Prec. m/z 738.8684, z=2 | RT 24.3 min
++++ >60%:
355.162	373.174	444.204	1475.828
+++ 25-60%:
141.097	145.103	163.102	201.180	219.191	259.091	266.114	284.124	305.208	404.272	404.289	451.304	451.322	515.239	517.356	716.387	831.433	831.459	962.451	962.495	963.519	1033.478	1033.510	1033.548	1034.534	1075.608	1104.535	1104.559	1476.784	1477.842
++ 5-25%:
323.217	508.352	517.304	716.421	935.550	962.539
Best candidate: (ac)-ATSAAAMDGAAAASLR, 0.90
Elemental formula: C59H101N19O23S
Theoretical neutral mass: 1475.7038 Da
Explained intensity: 33%
Bond coverage: 6 of 15
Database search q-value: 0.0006
Precursor neutral mass: 1475.722 Da
Ions assigned:
| m/z | ion |
|---|---|
| 517.304 | y5 |
| 716.387 | y8 |
| 831.433 | y9 |
| 962.451 | y10 |
| 1033.510 | y11 |
| 1104.535 | y12 |
| 373.174 | b4 |
| 444.204 | b5 |
| 515.239 | b6 |
| 284.124 | b3-H2O |
| 355.162 | b4-H2O |

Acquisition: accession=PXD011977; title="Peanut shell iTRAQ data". Source organism: Arachis hypogaea. The sample: run type: fraction series; material: shell; extract: high-pH reversed-phase peptide fraction; itraq channels: mixed treatment conditions. The peptides come from proteins digested with trypsin. Note that the instrument was TripleTOF 5600.